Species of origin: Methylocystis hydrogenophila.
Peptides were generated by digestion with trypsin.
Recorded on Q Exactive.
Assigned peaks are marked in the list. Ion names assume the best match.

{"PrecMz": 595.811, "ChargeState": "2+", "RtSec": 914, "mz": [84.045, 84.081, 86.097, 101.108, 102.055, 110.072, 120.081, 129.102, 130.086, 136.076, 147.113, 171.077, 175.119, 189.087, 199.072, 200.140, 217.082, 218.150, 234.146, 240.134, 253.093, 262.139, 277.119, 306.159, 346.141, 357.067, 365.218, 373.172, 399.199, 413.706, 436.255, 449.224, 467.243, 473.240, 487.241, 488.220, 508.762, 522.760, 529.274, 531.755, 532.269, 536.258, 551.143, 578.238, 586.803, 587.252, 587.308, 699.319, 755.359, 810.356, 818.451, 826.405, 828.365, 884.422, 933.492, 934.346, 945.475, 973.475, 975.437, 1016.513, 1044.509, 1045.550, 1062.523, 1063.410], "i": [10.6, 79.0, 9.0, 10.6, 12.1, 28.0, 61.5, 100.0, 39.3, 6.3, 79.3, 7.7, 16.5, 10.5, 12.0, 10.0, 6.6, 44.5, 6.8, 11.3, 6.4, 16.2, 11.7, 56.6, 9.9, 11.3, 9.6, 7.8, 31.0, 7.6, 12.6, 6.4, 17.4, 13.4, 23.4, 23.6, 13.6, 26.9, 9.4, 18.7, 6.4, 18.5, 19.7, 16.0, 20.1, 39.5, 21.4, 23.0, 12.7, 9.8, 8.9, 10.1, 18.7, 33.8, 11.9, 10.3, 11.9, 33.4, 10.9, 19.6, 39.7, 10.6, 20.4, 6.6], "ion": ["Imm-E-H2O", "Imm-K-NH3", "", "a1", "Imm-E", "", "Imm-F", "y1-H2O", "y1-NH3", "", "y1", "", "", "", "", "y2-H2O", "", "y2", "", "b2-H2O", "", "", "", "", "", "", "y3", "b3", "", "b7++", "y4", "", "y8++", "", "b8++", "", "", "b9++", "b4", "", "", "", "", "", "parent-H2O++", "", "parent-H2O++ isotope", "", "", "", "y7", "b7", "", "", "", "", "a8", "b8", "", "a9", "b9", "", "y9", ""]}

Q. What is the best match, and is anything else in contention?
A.
1) KEDRPEAFAK, confident
Probable second peptide in the scan: ESFEYHHDK [z=2] - b2 217.082, y2 262.139, y3 399.199, y4 536.258, y5 699.319, y6 828.365, y7 975.437